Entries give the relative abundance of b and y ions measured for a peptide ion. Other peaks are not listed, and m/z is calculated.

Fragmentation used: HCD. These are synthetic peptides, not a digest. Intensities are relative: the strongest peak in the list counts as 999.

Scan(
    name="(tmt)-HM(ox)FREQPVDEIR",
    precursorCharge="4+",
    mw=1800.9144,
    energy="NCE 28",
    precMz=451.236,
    ms2=[(175.119,30,"y1"),(184.118,10,"b1++"),(257.636,10,"b2++"),(288.203,120,"y2"),(358.850,250,"b6+++"),(364.701,30,"y6++"),(367.229,30,"b1"),(391.201,20,"b7+++"),(409.221,50,"b4++"),(417.246,90,"y3"),(473.742,30,"b5++"),(514.265,20,"b2"),(532.273,549,"y4"),(537.771,999,"b6++"),(631.341,40,"y5"),(635.832,20,"b8++"),(644.836,10,"y10++"),(693.345,10,"b9++"),(728.394,20,"y6")]
)

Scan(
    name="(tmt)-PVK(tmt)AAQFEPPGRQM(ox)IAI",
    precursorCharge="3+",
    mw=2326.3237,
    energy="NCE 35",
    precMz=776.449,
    ms2=[(132.102,16,"y1"),(203.139,33,"y2"),(392.278,115,"b3++"),(426.291,49,"b2"),(427.797,164,"b4++"),(463.315,279,"b5++"),(499.776,82,"y9++"),(527.345,491,"b6++"),(600.879,295,"b7++"),(665.400,999,"b8++"),(713.927,98,"b9++"),(783.549,16,"b3"),(790.964,16,"b11++"),(804.440,16,"y7"),(901.492,33,"y8"),(925.624,16,"b5"),(998.545,180,"y9"),(1127.588,16,"y10"),(1274.656,16,"y11"),(1329.793,33,"b8")]
)

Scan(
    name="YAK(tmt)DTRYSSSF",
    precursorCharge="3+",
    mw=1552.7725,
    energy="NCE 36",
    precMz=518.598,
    ms2=[(166.086,999,"y1"),(235.108,100,"b2"),(253.118,190,"y2"),(482.774,170,"b6++"),(564.306,80,"b7++"),(592.366,80,"b3"),(607.822,160,"b8++"),(651.338,370,"b9++"),(660.343,320,"y9++"),(694.854,350,"b10++"),(695.862,180,"y10++"),(707.393,919,"b4"),(847.394,200,"y7"),(962.421,60,"y8")]
)

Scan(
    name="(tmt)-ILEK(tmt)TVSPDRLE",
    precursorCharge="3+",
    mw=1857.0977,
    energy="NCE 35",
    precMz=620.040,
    ms2=[(148.060,204,"y1"),(261.145,182,"y2"),(343.254,363,"b1"),(417.246,750,"y3"),(456.338,125,"b2"),(471.823,193,"b4++"),(522.347,329,"b5++"),(571.881,545,"b6++"),(585.381,159,"b3"),(615.397,852,"b7++"),(629.325,182,"y5"),(637.369,397,"y9++"),(663.924,295,"b8++"),(701.891,148,"y10++"),(716.357,318,"y6"),(721.437,999,"b9++"),(758.433,727,"y11++"),(916.473,102,"y8")]
)

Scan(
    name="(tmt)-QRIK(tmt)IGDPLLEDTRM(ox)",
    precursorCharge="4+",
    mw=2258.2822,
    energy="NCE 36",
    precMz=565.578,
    ms2=[(166.053,10,"y1"),(423.202,70,"y3"),(423.940,999,"b7+++"),(456.291,80,"b8+++"),(493.985,70,"b9+++"),(531.680,30,"b10+++"),(538.229,20,"y4"),(574.694,20,"b11+++"),(577.892,10,"b6++"),(613.036,70,"b12+++"),(635.406,120,"b7++"),(667.272,30,"y5"),(683.932,30,"b8++"),(740.474,40,"b9++"),(780.356,30,"y6"),(990.492,30,"y8")]
)